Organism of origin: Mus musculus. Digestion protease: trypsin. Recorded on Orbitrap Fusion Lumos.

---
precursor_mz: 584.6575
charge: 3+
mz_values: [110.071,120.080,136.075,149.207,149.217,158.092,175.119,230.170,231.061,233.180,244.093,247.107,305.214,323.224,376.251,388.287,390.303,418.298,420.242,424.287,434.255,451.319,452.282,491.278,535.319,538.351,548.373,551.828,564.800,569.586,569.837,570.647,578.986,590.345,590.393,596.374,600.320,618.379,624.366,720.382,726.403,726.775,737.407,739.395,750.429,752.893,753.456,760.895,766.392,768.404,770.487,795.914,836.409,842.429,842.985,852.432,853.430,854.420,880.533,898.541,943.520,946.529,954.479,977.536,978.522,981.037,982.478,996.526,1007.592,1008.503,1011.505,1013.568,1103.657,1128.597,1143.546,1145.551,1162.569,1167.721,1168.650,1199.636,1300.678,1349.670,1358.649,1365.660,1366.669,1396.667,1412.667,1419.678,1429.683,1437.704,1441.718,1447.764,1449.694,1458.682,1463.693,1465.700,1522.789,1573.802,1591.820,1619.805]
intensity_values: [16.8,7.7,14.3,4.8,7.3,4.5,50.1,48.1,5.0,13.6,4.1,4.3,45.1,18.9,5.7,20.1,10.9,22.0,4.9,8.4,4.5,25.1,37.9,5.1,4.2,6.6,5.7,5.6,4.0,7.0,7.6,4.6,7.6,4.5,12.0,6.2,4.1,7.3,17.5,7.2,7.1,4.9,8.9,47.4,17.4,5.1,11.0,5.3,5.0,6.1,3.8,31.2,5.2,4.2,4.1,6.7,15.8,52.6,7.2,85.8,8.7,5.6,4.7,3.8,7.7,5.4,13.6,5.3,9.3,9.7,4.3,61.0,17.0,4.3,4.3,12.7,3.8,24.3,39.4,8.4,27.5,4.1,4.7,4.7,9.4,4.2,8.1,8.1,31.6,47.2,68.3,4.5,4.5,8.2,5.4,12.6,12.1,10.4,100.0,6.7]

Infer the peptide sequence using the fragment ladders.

The neutral mass of the precursor (m/z 584.6575, 3+) is 1750.951 Da.

y series | from C-terminus | start H2O + H+ (19.018):
y1 175.119: +156.101 = R
y3 770.487: +595.368 = a gap (could be K(+304.21) + Y, in either order)
y4 898.541: +128.054 = Q
y5 1013.568: +115.027 = D
y6 1128.597: +115.029 = D
y7 1199.636: +71.039 = A
y8 1300.678: +101.042 = T
Mass difference, last y ion to MH+: 451.28 = F with the terminal +304.21

b ions read from the N-terminal end; the starting point is a proton (1.007):
b1 452.282: +451.275 = F with the terminal +304.21
b3 624.366: +172.084 = a gap (could be A + T, in either order)
b4 739.395: +115.029 = D
b5 854.420: +115.025 = D
b6 982.478: +128.058 = Q
b7 1145.551: +163.073 = Y
From: last b ion; to: whole peptide (MH+ - H2O); difference: 588.40 = a gap (could be K(+304.21) + R, in either order)

From b 1145.551, y 175.119 and the neutral mass: 432.30 = K(+304.21)

The peptide matched here is [+304.2071]-FTADDQYK[+304.2071]R; its mass is calculated as 1750.950 Da.

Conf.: 99%
Peak labels:
175.119	y1
770.487	y3
898.541	y4
1013.568	y5
1128.597	y6
564.800	y6++
1199.636	y7
600.320	y7++
1300.678	y8
452.282	b1
624.366	b3
739.395	b4
854.420	b5
982.478	b6
1145.551	b7
158.092	y1-NH3
590.393	y2-NH3
753.456	y3-NH3
880.533	y4-H2O
535.319	b2-H2O
836.409	b5-H2O
424.287	a1
596.374	a3
954.479	a6
578.986	parent-NH3+++
120.080	immonium F
136.075	immonium Y
305.214	cleaved tag